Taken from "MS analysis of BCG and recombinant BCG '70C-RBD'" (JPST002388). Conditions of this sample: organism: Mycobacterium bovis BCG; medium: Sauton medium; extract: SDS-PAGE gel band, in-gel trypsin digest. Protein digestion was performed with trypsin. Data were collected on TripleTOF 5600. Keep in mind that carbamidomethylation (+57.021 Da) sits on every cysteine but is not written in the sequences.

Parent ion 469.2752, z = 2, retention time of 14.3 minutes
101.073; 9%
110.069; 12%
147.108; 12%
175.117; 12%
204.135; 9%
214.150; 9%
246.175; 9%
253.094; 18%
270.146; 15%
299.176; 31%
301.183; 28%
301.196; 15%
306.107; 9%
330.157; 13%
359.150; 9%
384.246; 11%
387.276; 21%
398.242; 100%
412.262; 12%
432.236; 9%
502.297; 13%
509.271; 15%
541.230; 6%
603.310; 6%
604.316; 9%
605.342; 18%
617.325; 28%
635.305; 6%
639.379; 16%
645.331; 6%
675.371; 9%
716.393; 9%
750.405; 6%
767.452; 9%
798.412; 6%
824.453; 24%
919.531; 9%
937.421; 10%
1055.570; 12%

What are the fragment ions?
{"204.135": "y2", "299.176": "b3", "301.183": "y3", "398.242": "y4", "412.262": "b4", "509.271": "y5-NH3", "639.379": "y6", "750.405": "y7-NH3", "767.452": "y7", "824.453": "y8"}

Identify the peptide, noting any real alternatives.
LGQIQPPGK
Assignment confidence: high

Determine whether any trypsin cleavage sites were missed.
No missed sites.

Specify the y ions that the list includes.
y2, y3, y4, y6, y7 and y8.

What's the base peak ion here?
The peak at m/z 398.242 is the ion y4, which here means the last 4 residues (PPGK), charge 1+.